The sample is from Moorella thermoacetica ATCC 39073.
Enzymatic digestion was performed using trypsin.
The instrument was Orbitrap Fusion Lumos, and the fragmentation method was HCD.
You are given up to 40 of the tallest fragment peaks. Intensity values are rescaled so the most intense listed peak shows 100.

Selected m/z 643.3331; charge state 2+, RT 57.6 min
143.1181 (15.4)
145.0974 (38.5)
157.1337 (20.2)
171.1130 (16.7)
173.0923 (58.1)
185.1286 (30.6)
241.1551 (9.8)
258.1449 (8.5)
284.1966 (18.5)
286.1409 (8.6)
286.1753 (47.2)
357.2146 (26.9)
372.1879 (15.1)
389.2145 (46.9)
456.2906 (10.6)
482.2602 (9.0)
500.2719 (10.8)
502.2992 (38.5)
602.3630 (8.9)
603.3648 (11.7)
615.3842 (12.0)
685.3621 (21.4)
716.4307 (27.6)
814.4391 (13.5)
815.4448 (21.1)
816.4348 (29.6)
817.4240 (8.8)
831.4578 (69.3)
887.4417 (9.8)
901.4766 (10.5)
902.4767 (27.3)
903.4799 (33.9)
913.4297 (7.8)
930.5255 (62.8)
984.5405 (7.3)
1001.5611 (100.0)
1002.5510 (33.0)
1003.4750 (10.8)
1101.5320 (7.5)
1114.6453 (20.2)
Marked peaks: 185.13 b2; 685.36 y7; 157.13 a2; 284.20 b3; 456.29 y4; 887.44 y9; 1101.53 y11
Leading candidate: IAVDAMGGDLAPR [good]
Formula: C54H92N16O18S
Calculated mass: 1284.6496 Da
Error: +1.6 ppm
Matched intensity: 12%
Residues the ladder does not order: I1-A2, A5-M6, G7-D9, L10-R13